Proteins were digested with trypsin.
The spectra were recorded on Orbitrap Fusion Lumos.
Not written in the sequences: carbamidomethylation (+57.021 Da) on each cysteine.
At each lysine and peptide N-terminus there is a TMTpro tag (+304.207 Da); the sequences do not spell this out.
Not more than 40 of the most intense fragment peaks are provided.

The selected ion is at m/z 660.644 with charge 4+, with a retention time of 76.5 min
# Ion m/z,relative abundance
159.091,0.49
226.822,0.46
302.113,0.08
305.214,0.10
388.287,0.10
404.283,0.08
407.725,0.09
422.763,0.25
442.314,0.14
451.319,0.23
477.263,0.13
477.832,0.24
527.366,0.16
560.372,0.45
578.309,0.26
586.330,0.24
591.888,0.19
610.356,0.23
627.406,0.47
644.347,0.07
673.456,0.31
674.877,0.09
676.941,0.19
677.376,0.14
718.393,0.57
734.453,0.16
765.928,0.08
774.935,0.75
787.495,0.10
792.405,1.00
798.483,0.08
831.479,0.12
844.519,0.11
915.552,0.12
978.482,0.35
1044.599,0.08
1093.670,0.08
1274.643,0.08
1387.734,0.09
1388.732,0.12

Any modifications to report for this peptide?
Modifications to report: none.

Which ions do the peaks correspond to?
{"y6 2+": 627.406, "b3": 560.372, "b4": 673.456, "y3 2+": 477.832, "y1": 451.319, "y5 2+": 591.888, "y7 2+": 676.941, "y4 2+": 527.366, "y8 2+": 734.453, "y2 2+": 442.314, "b7": 915.552, "b6": 844.519, "intact tag": 305.214, "b5": 787.495, "b1": 404.283, "y9 2+": 798.483, "b8": 1044.599}

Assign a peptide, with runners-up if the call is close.
VGVINGAEQDVAEVAKK - 99%
Another precursor seems to contribute: GDTVDWILSESNKPTVNR (4+, m/z 660.61): b2 477.263, b3 578.309, y5 586.330, b4 677.376, b5 792.405, b6 978.482